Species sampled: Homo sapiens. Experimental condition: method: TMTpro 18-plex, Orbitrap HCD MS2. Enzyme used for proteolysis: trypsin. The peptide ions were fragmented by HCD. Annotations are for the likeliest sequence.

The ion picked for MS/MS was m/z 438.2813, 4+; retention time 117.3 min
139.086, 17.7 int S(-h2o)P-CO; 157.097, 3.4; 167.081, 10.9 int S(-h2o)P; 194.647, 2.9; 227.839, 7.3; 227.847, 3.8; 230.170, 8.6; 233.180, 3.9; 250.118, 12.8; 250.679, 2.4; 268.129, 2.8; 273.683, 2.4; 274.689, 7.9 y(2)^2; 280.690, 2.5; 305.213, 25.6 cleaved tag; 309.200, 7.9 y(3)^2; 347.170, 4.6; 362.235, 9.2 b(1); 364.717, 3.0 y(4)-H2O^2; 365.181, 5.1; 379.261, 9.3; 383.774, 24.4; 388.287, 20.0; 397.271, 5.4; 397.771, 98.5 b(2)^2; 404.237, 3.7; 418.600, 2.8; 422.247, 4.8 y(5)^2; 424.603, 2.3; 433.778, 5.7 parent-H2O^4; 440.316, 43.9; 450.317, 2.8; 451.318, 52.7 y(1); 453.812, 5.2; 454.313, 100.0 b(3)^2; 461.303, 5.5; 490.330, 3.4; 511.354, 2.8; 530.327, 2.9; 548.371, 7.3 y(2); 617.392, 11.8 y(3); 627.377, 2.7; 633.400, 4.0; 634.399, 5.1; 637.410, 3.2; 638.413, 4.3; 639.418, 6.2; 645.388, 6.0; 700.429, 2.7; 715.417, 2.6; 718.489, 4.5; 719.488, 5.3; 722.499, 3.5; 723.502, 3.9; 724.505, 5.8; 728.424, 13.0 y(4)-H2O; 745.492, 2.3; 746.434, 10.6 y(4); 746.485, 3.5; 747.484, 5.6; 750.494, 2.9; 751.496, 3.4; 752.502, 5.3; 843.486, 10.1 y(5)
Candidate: (tmtpro)-GK(tmtpro)LPES(-h2o)PK(tmtpro) (prob. 90%)
PTMs: a TMTpro tag on the N-terminus, a TMTpro tag on K2, dehydration on S6 and a TMTpro tag on K8 | Precursor error: -0.5 ppm | Intensity explained: 59% | Cleavages seen: 7 of 7 | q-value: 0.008 | Source protein: Nucleolar transcription factor 1 (UBTF, P17480) | Precursor neutral mass: 1749.096 Da